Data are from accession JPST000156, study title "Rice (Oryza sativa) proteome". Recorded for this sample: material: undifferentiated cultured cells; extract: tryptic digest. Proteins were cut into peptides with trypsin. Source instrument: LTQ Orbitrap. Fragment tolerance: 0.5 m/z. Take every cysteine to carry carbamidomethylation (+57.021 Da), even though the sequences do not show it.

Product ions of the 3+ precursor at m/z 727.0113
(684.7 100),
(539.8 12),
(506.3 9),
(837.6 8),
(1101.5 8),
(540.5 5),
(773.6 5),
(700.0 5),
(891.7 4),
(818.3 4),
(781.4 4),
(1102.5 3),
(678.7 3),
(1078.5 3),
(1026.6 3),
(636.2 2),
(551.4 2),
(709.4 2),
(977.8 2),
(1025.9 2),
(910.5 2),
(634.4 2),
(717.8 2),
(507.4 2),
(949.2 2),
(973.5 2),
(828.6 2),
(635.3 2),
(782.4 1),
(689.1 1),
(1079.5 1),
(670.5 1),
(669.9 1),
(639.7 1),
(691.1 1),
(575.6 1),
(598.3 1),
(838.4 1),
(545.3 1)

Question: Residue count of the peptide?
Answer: Number of residues: 22.

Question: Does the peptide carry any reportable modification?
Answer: None.

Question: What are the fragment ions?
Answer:
- y4, 506.3
- y5 +Q, 634.4
- y6 +F, 781.4
- y7 +E, 910.5
- y9 +PA, 1078.5
- y17++, 891.7
- y19++ +GD, 977.8
- y20+++ +P, 684.7
- b11, 973.5
- b13 +GA, 1101.5
- b13++, 551.4
- b16++ +PAE, 700.0
- b17++ +F, 773.6
- b18++ +Q, 837.6
- y9++ or y16-H2O+++, 539.8
- y4 iso1, 507.4
- y6 iso1, 782.4
- y9 iso1, 1079.5
- b13 iso1, 1102.5

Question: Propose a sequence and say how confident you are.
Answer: GAPGDFGGEKGGAPAEFQPSFR 99%

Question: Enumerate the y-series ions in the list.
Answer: y4, y5, y6, y7, y9, y17, y19 and y20.

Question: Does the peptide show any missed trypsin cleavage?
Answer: 1 (after K10).

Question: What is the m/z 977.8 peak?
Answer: The signal at m/z 977.8 corresponds to y19++, namely the last 19 residues (GDFGGEKGGAPAEFQPSFR), charge 2+.

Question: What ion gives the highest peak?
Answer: The peak at m/z 684.7 is y20+++: the last 20 residues (PGDFGGEKGGAPAEFQPSFR), charge 3+.